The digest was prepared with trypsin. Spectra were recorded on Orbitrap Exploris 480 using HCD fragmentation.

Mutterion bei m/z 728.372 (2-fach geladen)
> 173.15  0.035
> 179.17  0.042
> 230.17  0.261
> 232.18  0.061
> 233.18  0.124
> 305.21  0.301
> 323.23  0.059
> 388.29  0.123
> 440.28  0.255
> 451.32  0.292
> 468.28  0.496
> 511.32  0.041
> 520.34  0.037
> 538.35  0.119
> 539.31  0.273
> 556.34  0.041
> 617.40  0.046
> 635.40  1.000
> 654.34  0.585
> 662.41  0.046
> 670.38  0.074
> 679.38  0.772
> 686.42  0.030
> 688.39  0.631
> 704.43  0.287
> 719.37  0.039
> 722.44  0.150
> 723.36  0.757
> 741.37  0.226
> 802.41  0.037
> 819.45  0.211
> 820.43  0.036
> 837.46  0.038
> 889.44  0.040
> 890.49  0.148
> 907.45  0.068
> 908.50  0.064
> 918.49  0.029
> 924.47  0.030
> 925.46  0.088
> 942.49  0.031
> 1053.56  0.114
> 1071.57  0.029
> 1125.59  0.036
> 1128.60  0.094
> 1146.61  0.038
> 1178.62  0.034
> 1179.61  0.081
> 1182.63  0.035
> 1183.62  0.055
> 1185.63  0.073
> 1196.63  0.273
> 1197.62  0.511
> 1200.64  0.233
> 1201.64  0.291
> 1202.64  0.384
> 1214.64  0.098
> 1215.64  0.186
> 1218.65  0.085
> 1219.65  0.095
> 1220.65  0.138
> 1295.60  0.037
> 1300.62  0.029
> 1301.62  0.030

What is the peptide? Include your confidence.
* [TMTpro]-YADS[Phospho]PSK[TMTpro], probability 0.99

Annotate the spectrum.
* 305.21 = whole tag
* 440.28 = a1
* 451.32 = y1
* 468.28 = b1
* 511.32 = a2
* 520.34 = y2-H2O
* 538.35 = y2
* 539.31 = b2
* 617.40 = y3-H2O
* 635.40 = y3
* 654.34 = b3
* 679.38 = prec-H3PO4²⁺
* 704.43 = y4-H3PO4
* 719.37 = prec-H2O²⁺
* 723.36 = b4-H3PO4
* 802.41 = y4
* 819.45 = y5-H3PO4
* 890.49 = y6-H3PO4
* 907.45 = b6-H3PO4

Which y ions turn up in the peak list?
y1, y2, y3 and y4.

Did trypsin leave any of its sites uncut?
Count: 0.

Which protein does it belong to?
Adenylyl cyclase-associated protein 1 (CAP1, Q01518), residues 31 to 37.

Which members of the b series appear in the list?
b1, b2 and b3.